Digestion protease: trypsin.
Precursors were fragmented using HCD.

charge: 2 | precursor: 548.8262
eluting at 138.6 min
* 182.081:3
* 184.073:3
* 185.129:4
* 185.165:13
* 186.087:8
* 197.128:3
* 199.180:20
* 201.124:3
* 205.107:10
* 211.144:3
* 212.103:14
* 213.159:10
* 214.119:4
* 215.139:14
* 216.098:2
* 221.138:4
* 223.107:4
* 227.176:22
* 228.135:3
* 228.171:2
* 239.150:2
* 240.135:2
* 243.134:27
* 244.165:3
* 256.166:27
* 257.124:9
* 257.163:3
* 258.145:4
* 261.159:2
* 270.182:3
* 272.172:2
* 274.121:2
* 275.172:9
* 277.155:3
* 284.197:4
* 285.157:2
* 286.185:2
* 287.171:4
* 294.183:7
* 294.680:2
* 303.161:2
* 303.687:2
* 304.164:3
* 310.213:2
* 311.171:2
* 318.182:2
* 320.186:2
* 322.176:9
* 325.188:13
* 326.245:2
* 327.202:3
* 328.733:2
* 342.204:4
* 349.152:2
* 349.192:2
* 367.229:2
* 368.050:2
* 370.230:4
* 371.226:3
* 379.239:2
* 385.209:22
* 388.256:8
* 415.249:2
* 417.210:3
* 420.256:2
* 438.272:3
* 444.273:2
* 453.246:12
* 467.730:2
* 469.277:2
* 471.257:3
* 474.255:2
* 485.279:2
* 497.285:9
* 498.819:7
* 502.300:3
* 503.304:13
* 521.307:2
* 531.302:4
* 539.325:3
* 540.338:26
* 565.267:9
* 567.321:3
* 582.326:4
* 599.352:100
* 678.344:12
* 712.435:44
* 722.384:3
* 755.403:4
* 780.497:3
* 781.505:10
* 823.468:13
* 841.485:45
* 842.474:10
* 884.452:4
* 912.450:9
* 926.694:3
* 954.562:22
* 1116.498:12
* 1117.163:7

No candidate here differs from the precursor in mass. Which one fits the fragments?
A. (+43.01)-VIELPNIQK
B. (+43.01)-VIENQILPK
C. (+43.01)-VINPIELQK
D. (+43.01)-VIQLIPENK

Candidate A, (+43.01)-VIELPNIQK. In terms of matched b and y ions, the counts are 9 for A, 6 for B, 5 for C and 4 for D.

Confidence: 99%
Marked peaks:
275.172 → y(2)
388.256 → y(3)
502.300 → y(4)
599.352 → y(5)
712.435 → y(6)
841.485 → y(7)
954.562 → y(8)
256.166 → b(2)
385.209 → b(3)
257.163 → y(2)-H2O
258.145 → y(2)-NH3
371.226 → y(3)-NH3
582.326 → y(5)-NH3
823.468 → y(7)-H2O
228.171 → a(2)
325.188 → internal LPN
438.272 → internal LPNI
453.246 → internal PNIQ